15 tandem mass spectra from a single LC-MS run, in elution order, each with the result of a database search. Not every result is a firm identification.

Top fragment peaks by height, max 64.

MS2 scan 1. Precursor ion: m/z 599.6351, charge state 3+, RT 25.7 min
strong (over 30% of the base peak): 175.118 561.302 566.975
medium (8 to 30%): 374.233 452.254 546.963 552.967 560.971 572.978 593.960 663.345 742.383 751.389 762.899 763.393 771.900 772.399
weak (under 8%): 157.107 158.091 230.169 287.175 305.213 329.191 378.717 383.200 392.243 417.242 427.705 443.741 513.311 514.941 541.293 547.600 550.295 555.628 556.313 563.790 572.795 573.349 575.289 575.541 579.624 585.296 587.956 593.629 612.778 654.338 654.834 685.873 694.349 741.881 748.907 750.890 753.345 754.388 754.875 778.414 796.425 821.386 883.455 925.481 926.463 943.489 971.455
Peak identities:
| m/z | ion |
|---|---|
| 566.975 | p-H3PO4+++ |
| 175.118 | y1 |
| 663.345 | y11++ |
| 593.960 | p-NH3+++ |
| 762.899 | b11-H3PO4++ |
| 427.705 | b4++ |
| 378.717 | b4-H3PO4++ |
| 654.834 | y11-NH3++ |
| 563.790 | b8-H3PO4++ |
| 943.489 | y8 |
| 593.629 | p-H2O+++ |
| 287.175 | y4++ |
| 157.107 | y1-H2O |
| 612.778 | b8++ |
| 925.481 | y8-H2O |
| 926.463 | y8-NH3 |
| 654.338 | y11-H2O++ |
| 305.213 | tag ion |
| 556.313 | y4-NH3 |
| 550.295 | y9++ |
| 541.293 | y9-H2O++ |
| 383.200 | internal PER |
| 158.091 | y1-NH3 |
Ranked matches: {"[TMTpro]-S[Phospho]PERPTGDLRER": "probable"}
Monoisotopic mass: 1795.8903 Da

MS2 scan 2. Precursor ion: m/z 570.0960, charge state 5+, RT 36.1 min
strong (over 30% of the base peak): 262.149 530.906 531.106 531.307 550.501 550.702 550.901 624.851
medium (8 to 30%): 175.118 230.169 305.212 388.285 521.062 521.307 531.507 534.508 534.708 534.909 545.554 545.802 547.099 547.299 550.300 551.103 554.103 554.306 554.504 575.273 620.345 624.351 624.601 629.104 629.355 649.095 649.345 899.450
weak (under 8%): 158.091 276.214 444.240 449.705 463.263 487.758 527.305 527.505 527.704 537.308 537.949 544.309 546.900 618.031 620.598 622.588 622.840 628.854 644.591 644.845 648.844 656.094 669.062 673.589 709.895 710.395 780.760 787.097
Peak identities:
| m/z | ion |
|---|---|
| 550.702 | p-H3PO4^5 iso1 |
| 550.501 | p-H3PO4^5 |
| 550.901 | p-H3PO4^5 iso2 |
| 262.149 | y2 |
| 575.273 | y5 |
| 899.450 | y8 |
| 551.103 | p-H3PO4^5 iso3 |
| 175.118 | y1 |
| 305.212 | tag ion |
| 449.705 | b5-H3PO4++ |
| 710.395 | y10++ iso1 |
| 709.895 | y10++ |
| 158.091 | y1-NH3 |
Ranked matches: {"[TMTpro]-SRS[Phospho]NS[Phospho]K[TMTpro]SK[TMTpro]PNLPSESR": "unlikely", "[TMTpro]-S[Phospho]RSNS[Phospho]K[TMTpro]SK[TMTpro]PNLPSESR": "unlikely", "[TMTpro]-S[Phospho]RS[Phospho]NSK[TMTpro]SK[TMTpro]PNLPSESR": "unlikely"}

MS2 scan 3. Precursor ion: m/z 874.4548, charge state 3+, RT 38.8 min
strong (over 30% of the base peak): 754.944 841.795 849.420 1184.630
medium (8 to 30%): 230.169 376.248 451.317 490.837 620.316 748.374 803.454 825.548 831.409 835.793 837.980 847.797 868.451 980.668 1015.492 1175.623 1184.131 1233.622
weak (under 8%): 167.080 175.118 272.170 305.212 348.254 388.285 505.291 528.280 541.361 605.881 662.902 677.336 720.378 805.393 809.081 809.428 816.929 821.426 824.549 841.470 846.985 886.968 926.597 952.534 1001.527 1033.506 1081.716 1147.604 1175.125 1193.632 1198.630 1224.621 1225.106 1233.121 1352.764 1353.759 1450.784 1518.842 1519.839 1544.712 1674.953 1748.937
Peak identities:
| m/z | ion |
|---|---|
| 841.795 | p-H3PO4+++ |
| 849.420 | b6 |
| 754.944 | y8++ |
| 980.668 | y3 |
| 620.316 | b3 |
| 1015.492 | b8-H3PO4 |
| 748.374 | b5 |
| 490.837 | y3++ |
| 837.980 | y10-H3PO4++ |
| 451.317 | y1 |
| 831.409 | b6-H2O |
| 376.248 | b1 |
| 868.451 | p-H2O+++ |
| 305.212 | tag ion |
| 541.361 | y4++ |
| 605.881 | y5++ |
| 505.291 | b2 |
| 1081.716 | y4 |
| 720.378 | a5 |
| 348.254 | a1 |
| 677.336 | b4 |
| 886.968 | y10++ |
| 952.534 | y13-H3PO4++ |
| 1674.953 | y10-H3PO4 |
| 1001.527 | y13++ |
| 662.902 | y6++ |
| 821.426 | a6 |
Ranked matches: {"[TMTpro]-AEDGATPS[Phospho]PSNETPK[TMTpro]K[TMTpro]": "probable"}
Monoisotopic mass: 2620.3567 Da

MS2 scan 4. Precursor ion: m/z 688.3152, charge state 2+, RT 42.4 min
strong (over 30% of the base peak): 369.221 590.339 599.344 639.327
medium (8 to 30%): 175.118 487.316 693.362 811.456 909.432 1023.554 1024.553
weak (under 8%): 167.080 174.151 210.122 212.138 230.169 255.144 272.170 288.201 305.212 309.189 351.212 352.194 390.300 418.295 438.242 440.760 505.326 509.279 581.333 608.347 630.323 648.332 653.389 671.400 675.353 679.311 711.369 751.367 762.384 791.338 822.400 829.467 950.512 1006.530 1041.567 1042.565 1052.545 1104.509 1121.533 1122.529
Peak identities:
| m/z | ion |
|---|---|
| 639.327 | p-H3PO4++ |
| 369.221 | y3 |
| 487.316 | b2-H3PO4 |
| 693.362 | y7-H3PO4 |
| 909.432 | b6-H3PO4 |
| 175.118 | y1 |
| 418.295 | b1 |
| 791.338 | y7 |
| 509.279 | y5-H3PO4 |
| 305.212 | tag ion |
| 351.212 | y3-H2O |
| 438.242 | y4-H3PO4 |
| 390.300 | a1 |
| 352.194 | y3-NH3 |
| 671.400 | b4-H3PO4 |
| 272.170 | y2 |
| 822.400 | b5-H2O |
| 679.311 | p-H2O++ |
| 751.367 | b4-H2O |
| 255.144 | y2-NH3 |
Ranked matches: {"[TMTpro]-LS[Phospho]PSAS[Phospho]PPR": "probable"}
Monoisotopic mass: 1374.6270 Da

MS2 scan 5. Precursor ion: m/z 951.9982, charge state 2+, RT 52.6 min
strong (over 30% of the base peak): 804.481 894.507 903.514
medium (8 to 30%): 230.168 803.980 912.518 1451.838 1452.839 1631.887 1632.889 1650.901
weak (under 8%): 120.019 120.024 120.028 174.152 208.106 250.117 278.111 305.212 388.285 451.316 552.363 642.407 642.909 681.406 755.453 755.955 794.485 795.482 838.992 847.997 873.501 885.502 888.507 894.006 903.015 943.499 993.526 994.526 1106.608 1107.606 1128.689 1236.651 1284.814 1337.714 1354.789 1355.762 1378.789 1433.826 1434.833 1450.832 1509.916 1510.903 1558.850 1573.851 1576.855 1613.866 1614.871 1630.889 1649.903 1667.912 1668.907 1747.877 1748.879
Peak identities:
| m/z | ion |
|---|---|
| 803.980 | y9++ |
| 642.909 | y6++ iso1 |
| 552.363 | y2 |
| 451.316 | y1 |
| 794.485 | y4 |
| 305.212 | tag ion |
| 642.407 | y6++ |
| 681.406 | y3 |
| 903.015 | p-H3PO4++ |
| 755.453 | y8++ |
Ranked matches: {"[Acetyl]-SS[Phospho]PPEGK[TMTpro]LETK[TMTpro]": "possible", "[Acetyl]-S[Phospho]SPPEGK[TMTpro]LETK[TMTpro]": "unlikely"}

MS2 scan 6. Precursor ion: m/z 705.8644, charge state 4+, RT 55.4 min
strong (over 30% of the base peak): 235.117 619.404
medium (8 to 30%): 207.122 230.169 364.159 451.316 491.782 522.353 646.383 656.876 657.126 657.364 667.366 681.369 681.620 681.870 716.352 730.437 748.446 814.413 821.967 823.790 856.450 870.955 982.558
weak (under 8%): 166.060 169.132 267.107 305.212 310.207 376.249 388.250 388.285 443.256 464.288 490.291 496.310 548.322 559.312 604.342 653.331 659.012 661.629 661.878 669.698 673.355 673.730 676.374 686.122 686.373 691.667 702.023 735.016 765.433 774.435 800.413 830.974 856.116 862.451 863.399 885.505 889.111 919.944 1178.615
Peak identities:
| m/z | ion |
|---|---|
| 619.404 | y3 |
| 235.117 | internal PH |
| 716.352 | b8-H3PO4++ |
| 491.782 | y6++ |
| 681.620 | p-H3PO4++++ iso1 |
| 451.316 | y1 |
| 681.870 | p-H3PO4++++ iso2 |
| 364.159 | internal PHE |
| 870.955 | b11-H3PO4++ |
| 681.369 | p-H3PO4++++ |
| 814.413 | b10-H3PO4++ |
| 748.446 | y4 |
| 207.122 | internal PH-CO |
| 982.558 | y6 |
| 730.437 | y4-H2O |
| 646.383 | y9++ |
| 522.353 | y2 |
| 267.107 | internal HE |
| 443.256 | y5++ |
| 919.944 | b11++ |
| 885.505 | y5 |
| 305.212 | tag ion |
| 548.322 | y7++ |
| 863.399 | b10++ |
| 653.331 | b6++ |
| 310.207 | y3++ |
| 496.310 | b4-H3PO4++ |
| 559.312 | b3-H3PO4 |
| 604.342 | b6-H3PO4++ |
| 376.249 | b1 |
| 490.291 | b2 |
| 691.667 | b13+++ |
Ranked matches: {"[TMTpro]-ANS[Phospho]K[TMTpro]SEGS[Phospho]PVLPHEPAK[TMTpro]": "probable"}
Monoisotopic mass: 2819.4442 Da
Species: Homo sapiens

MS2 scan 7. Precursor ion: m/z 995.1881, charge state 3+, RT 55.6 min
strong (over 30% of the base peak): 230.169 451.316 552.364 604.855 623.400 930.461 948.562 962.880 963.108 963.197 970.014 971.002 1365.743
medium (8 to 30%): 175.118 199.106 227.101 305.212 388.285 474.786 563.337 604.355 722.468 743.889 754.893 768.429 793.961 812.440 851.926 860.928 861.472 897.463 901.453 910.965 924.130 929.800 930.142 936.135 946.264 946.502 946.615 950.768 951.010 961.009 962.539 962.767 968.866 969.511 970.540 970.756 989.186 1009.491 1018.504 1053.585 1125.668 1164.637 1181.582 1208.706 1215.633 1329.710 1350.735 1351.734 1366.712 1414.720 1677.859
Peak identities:
| m/z | ion |
|---|---|
| 948.562 | y6 |
| 604.855 | b6-H3PO4++ |
| 623.400 | y3 |
| 451.316 | y1 |
| 552.364 | y2 |
| 970.014 | b13-H3PO4++ iso1 |
| 962.539 | p-H3PO4+++ |
| 1677.859 | y13 |
| 1208.706 | b6-H3PO4 |
| 1164.637 | y8 |
| 969.511 | b13-H3PO4++ |
| 305.212 | tag ion |
| 722.468 | y4 |
| 1018.504 | b13++ |
| 563.337 | b5++ |
| 851.926 | b10-H2O++ |
| 901.453 | b11-H2O++ |
| 1351.734 | y10 iso1 |
| 1009.491 | b13-H2O++ |
| 1350.735 | y10 |
| 1125.668 | b5 |
| 474.786 | y6++ |
| 861.472 | b11-H3PO4++ |
| 860.928 | b10++ |
| 199.106 | internal PT |
| 227.101 | internal EP |
| 989.186 | p-H2O+++ |
| 768.429 | b9-H3PO4++ |
| 743.889 | b8-H2O++ |
Ranked matches: {"[TMTpro]-TSK[TMTpro]AET[Phospho]PTESVSEPEVATK[TMTpro]": "confident"}
Monoisotopic mass: 2982.5620 Da
Species: Homo sapiens

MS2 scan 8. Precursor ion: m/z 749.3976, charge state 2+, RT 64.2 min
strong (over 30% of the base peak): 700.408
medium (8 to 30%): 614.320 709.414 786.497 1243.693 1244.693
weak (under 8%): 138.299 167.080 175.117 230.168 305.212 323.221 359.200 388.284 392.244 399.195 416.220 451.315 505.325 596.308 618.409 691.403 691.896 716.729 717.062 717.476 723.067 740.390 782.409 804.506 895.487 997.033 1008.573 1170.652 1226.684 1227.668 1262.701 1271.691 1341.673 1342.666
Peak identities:
| m/z | ion |
|---|---|
| 700.408 | p-H3PO4++ |
| 614.320 | y6 |
| 786.497 | b5-H3PO4 |
| 392.244 | b1 |
| 740.390 | p-H2O++ |
| 175.117 | y1 |
| 618.409 | b3 |
| 416.220 | y4 |
| 505.325 | b2 |
| 305.212 | tag ion |
| 782.409 | y8-H3PO4 |
| 1008.573 | y10-H3PO4 |
| 895.487 | y9-H3PO4 |
| 399.195 | y4-NH3 |
| 359.200 | y3 |
| 717.476 | b4 |
| 596.308 | y6-H2O |
Ranked matches: {"[TMTpro]-SILVS[Phospho]PTGPSR": "confident"}
Monoisotopic mass: 1496.7924 Da

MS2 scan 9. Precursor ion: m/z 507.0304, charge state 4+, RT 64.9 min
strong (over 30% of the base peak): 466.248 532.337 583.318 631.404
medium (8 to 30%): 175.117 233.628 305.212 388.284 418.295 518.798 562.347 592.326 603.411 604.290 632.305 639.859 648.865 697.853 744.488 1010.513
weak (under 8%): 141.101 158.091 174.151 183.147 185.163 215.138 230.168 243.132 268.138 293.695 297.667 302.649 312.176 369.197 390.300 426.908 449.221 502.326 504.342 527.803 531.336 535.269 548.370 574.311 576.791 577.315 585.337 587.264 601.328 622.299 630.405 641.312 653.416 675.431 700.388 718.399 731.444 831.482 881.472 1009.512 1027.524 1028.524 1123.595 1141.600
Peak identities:
| m/z | ion |
|---|---|
| 532.337 | b2 |
| 631.404 | b3 |
| 466.248 | y4 |
| 305.212 | tag ion |
| 418.295 | b1 |
| 592.326 | y8-H3PO4++ |
| 175.117 | y1 |
| 648.865 | y9-H3PO4++ |
| 603.411 | a3 |
| 697.853 | y9++ |
| 233.628 | y4++ |
| 632.305 | y8-H2O++ |
| 744.488 | b4 |
| 562.347 | internal EK[TMTpro] |
| 576.791 | y7++ |
| 527.803 | y7-H3PO4++ |
| 369.197 | y3 |
| 504.342 | a2 |
| 622.299 | y6-H3PO4 |
| 390.300 | a1 |
| 641.312 | y8++ |
| 243.132 | internal LE |
| 535.269 | y5-H3PO4 |
| 268.138 | y5-H3PO4++ |
| 653.416 | b6++ |
| 312.176 | y2 |
| 215.138 | internal LE-CO |
| 449.221 | y4-NH3 |
| 675.431 | internal LEK[TMTpro] |
| 731.444 | b8-H3PO4++ |
| 158.091 | y1-NH3 |
Ranked matches: {"[TMTpro]-LNVLEK[TMTpro]SS[Phospho]PGHR": "confident"}
Monoisotopic mass: 2024.1065 Da
Species: Homo sapiens

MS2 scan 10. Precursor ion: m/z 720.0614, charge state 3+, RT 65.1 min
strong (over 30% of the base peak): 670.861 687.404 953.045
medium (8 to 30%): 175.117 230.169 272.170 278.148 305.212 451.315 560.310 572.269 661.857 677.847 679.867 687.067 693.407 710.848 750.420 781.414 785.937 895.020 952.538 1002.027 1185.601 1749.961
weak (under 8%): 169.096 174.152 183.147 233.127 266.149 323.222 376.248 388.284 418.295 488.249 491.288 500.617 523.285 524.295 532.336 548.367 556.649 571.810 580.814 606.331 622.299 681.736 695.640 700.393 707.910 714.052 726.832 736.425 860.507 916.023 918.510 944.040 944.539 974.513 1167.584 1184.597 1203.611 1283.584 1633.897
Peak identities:
| m/z | ion |
|---|---|
| 687.404 | p-H3PO4+++ |
| 272.170 | y2 |
| 895.020 | b13-H3PO4++ |
| 175.117 | y1 |
| 305.212 | tag ion |
| 376.248 | b1 |
| 707.910 | y11-H3PO4++ |
| 974.513 | b8 |
| 860.507 | b12++ |
| 532.336 | b3 |
| 714.052 | p-H2O+++ |
Ranked matches: {"[TMTpro]-AVGNGAAEISLK[TMTpro]S[Phospho]PR": "probable"}
Monoisotopic mass: 2157.1804 Da
Species: Homo sapiens

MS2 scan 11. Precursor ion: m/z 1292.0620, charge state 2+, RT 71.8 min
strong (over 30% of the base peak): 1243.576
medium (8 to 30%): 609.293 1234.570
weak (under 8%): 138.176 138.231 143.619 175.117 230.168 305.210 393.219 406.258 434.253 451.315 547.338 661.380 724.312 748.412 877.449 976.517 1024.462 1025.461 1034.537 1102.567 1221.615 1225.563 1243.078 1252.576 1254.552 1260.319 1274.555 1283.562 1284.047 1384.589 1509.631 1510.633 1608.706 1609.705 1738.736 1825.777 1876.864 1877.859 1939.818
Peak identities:
| m/z | ion |
|---|---|
| 609.293 | y5 |
| 434.253 | b1 |
| 1243.078 | p-H3PO4++ |
| 1283.562 | p-NH3++ |
| 877.449 | b5 |
| 976.517 | b6 |
| 547.338 | b2 |
| 175.117 | y1 |
| 661.380 | b3 |
| 1509.631 | y14-H3PO4 |
| 393.219 | y3 |
| 1254.552 | y11 |
| 1877.859 | b15-H3PO4 iso1 |
| 1609.705 | y15-H3PO4 iso1 |
| 1025.461 | y9 iso1 |
| 1024.462 | y9 |
| 406.258 | a1 |
| 724.312 | y6 |
| 305.210 | tag ion |
| 1102.567 | b8-H3PO4 |
| 1608.706 | y15-H3PO4 |
| 748.412 | b4 |
| 1876.864 | b15-H3PO4 |
Ranked matches: {"[TMTpro]-ELNSEVGS[Phospho]ETESNVDSEFAR": "confident"}
Monoisotopic mass: 2582.1346 Da
Species: Homo sapiens

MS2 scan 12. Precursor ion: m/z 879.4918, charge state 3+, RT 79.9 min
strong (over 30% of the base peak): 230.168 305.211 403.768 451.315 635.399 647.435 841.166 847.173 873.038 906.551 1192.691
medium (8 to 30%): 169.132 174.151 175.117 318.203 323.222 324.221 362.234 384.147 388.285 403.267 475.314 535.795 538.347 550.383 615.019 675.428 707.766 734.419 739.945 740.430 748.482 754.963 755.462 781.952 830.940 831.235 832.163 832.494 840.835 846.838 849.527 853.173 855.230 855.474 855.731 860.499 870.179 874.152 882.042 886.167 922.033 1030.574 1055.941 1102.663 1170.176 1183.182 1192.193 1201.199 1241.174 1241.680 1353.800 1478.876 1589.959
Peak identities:
| m/z | ion |
|---|---|
| 647.435 | a4 |
| 451.315 | y1 |
| 847.173 | p-H3PO4+++ iso1 |
| 305.211 | tag ion |
| 755.462 | y8++ iso1 |
| 846.838 | p-H3PO4+++ |
| 754.963 | y8++ |
| 860.499 | b6 |
| 675.428 | b4 |
| 475.314 | b2 |
| 1030.574 | b8-H3PO4 |
| 362.234 | b1 |
Ranked matches: {"[TMTpro]-GLLSGQTS[Phospho]PTNAK[TMTpro]LEK[TMTpro]": "likely", "[TMTpro]-GLLSGQT[Phospho]SPTNAK[TMTpro]LEK[TMTpro]": "unlikely"}

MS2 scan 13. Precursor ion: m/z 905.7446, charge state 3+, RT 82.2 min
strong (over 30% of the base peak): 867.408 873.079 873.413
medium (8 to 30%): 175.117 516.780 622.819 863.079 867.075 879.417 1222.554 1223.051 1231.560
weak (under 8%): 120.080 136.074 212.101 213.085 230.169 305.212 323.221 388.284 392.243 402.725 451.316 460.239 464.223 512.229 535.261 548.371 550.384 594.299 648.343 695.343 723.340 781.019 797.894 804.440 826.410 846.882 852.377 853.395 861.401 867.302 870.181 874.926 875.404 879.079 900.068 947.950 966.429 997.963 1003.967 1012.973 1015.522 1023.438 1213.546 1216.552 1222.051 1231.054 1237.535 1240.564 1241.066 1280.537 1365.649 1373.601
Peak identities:
| m/z | ion |
|---|---|
| 873.413 | p-H3PO4+++ iso1 |
| 873.079 | p-H3PO4+++ |
| 622.819 | y11++ |
| 1223.051 | b21-H3PO4++ iso2 |
| 175.117 | y1 |
| 516.780 | y9++ |
| 1222.554 | b21-H3PO4++ iso1 |
| 402.725 | y7++ |
| 594.299 | b3 |
| 1023.438 | b7 |
| 305.212 | tag ion |
| 852.377 | b5 |
| 1373.601 | b11-H3PO4 |
| 900.068 | p-NH3+++ |
| 966.429 | b6 |
| 1222.051 | b21-H3PO4++ |
| 648.343 | y6 |
| 723.340 | b4 |
| 392.243 | b1 |
| 804.440 | y7 |
| 846.882 | y15++ |
| 535.261 | y5 |
| 797.894 | y15-H3PO4++ |
| 1015.522 | y9-NH3 |
| 460.239 | y8++ |
| 947.950 | y18-H3PO4++ |
| 875.404 | y16++ |
| 695.343 | a4 |
| 464.223 | y4 |
| 826.410 | y16-H3PO4++ |
Ranked matches: {"[TMTpro]-SSDEENGPPSS[Phospho]PDLDRIAASMR": "probable", "[TMTpro]-SSDEENGPPS[Phospho]SPDLDRIAASMR": "unlikely"}
Monoisotopic mass: 2714.2179 Da

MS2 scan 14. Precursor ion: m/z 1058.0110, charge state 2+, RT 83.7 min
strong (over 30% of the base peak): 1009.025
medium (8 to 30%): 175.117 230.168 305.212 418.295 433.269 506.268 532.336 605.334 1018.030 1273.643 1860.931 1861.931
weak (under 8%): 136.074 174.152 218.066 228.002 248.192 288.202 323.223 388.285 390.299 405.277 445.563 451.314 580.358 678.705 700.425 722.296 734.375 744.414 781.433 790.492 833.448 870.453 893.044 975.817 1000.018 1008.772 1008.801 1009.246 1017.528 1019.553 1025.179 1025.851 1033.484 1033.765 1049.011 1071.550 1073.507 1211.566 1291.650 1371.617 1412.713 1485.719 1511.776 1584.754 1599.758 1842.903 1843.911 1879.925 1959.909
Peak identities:
| m/z | ion |
|---|---|
| 1009.025 | p-H3PO4++ |
| 418.295 | b1 |
| 1273.643 | y12-H3PO4 |
| 532.336 | b2 |
| 506.268 | y4 |
| 605.334 | y5 |
| 305.212 | tag ion |
| 175.117 | y1 |
| 1485.719 | y14-H3PO4 |
| 1599.758 | y15-H3PO4 |
| 744.414 | b4 |
| 390.299 | a1 |
| 870.453 | b6-H3PO4 |
| 1049.011 | p-H2O++ |
| 1511.776 | b12-H3PO4 |
| 734.375 | y6 |
| 1412.713 | b11-H3PO4 |
| 1371.617 | y12 |
| 136.074 | imm Y |
| 833.448 | y7 |
Ranked matches: {"[TMTpro]-INPDGS[Phospho]QSVVEVPYAR": "probable", "[TMTpro]-INPDGSQS[Phospho]VVEVPYAR": "unlikely"}
Monoisotopic mass: 2114.0370 Da

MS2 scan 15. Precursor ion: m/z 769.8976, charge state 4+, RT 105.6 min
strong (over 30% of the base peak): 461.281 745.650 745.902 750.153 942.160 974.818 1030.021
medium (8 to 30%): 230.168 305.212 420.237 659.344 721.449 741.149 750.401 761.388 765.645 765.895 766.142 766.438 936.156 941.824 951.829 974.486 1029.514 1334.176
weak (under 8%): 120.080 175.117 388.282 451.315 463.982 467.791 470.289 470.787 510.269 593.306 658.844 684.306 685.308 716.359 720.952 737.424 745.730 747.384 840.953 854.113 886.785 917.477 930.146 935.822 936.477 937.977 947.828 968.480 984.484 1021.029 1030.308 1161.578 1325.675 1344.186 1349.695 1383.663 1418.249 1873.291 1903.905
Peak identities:
| m/z | ion |
|---|---|
| 461.281 | b3-H3PO4++ |
| 1030.021 | y15++ iso1 |
| 750.401 | b8-NH3++ |
| 1029.514 | y15++ |
| 420.237 | b1 |
| 305.212 | tag ion |
| 175.117 | y1 |
| 593.306 | b5-H2O++ |
| 120.080 | imm F |
| 658.844 | y8++ |
| 510.269 | b3++ |
| 684.306 | y5 |
| 716.359 | y9++ |
Ranked matches: {"[TMTpro]-DK[TMTpro]S[Phospho]PSSLLEDAK[TMTpro]ETC[Carbamidomethyl]FTR": "probable"}
Monoisotopic mass: 3075.5770 Da

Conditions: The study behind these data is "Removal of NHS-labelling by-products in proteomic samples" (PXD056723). The study covers Homo sapiens and Bos taurus. Sample details: strain: Expi293; material: cell line tryptic peptides; treatment: pooled quench conditions; extract: phosphopeptide enriched (Zr IMAC); pooled channels: Tris, hydroxylamine, methylamine quench. Protease: trypsin. Instrument and fragmentation method: Orbitrap Ascend, HCD.